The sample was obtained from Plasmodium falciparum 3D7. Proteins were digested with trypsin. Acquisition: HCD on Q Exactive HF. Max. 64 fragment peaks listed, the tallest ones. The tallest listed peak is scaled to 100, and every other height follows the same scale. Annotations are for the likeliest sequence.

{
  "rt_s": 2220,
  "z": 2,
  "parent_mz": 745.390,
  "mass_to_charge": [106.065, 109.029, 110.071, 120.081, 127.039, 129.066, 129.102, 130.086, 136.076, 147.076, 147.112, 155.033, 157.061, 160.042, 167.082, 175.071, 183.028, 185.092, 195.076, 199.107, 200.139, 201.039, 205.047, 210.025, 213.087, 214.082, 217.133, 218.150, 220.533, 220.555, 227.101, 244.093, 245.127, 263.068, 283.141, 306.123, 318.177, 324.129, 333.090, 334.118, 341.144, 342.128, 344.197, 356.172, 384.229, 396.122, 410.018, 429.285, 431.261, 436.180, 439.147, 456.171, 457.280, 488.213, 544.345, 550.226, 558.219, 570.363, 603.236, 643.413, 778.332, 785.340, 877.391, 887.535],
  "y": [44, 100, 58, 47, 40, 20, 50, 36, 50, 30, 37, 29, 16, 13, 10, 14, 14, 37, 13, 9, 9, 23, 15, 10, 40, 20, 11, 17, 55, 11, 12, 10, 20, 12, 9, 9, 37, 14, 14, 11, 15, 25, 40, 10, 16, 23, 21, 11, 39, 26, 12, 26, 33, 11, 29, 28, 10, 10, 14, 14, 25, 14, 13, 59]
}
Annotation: 120.08 immonium F, 129.10 y(1)-H2O, 130.09 y(1)-NH3, 147.11 y(1), 185.09 a(2), 195.08 b(2)-H2O, 213.09 b(2), 318.18 y(3), 341.14 int(PEN), 342.13 b(3), 344.20 int(PFV), 431.26 y(4), 439.15 b(4)-NH3, 456.17 b(4), 457.28 int(PFVI), 488.21 int(PENF), 544.35 y(5), 570.36 int(PFVII), 603.24 b(5), 643.41 y(6), 887.54 y(8)
Proposed peptides:
1. DPENFPFVIIGNK (very strong, 99%)
Modifications: none; Matched intensity: 40%; Bonds covered: 9 of 12; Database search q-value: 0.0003; Taxon: Plasmodium falciparum